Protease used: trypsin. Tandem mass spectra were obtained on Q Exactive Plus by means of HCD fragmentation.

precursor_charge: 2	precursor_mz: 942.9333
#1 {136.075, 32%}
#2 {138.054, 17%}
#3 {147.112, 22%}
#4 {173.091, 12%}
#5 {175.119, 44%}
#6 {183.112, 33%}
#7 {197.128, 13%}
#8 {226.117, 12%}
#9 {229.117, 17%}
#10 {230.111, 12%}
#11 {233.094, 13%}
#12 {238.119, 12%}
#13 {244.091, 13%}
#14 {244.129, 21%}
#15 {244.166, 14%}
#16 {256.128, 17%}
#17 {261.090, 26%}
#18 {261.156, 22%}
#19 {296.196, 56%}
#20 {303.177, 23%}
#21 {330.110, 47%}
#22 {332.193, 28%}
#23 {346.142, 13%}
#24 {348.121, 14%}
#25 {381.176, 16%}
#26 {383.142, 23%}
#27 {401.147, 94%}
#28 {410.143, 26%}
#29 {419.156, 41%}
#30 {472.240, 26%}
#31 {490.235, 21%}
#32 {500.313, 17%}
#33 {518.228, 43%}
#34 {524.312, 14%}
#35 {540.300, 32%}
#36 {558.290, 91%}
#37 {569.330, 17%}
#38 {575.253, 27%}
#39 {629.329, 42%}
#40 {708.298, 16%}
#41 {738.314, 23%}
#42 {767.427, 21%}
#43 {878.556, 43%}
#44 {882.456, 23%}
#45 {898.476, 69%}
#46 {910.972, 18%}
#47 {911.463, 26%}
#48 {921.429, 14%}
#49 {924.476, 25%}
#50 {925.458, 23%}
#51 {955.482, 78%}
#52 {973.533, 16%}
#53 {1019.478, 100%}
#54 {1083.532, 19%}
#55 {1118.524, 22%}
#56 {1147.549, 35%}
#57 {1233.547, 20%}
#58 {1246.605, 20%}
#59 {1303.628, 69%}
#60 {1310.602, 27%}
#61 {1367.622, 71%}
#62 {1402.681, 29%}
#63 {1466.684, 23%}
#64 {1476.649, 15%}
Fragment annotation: 136.08 = immonium Y; 175.12 = y1; 233.09 = a2; 238.12 = PSA-H2O internal; 256.13 = PSA internal; 261.09 = b2; 330.11 = b3-H2O; 348.12 = b3; 401.15 = b4-H2O; 419.16 = b4; 490.24 = a5; 518.23 = b5; 575.25 = b6; 708.30 = y6; 738.31 = b7; 955.48 = y9-CH4SO; 1019.48 = y9; 1147.55 = y10; 1246.61 = y11-CH4SO; 1303.63 = y12-CH4SO; 1310.60 = y11; 1367.62 = y12; 1466.68 = y13
Ranked matches:
1. M[Dioxidation]PSAVGYQPTLAEEM[Oxidation]GR (prob. 0.85)
Share of listed intensity explained: 47%
Cleavages seen: 9 of 16
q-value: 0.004
Observed mass: 1883.852 Da
Order not shown by the fragments: M1-P2, P9-L11, A12-G16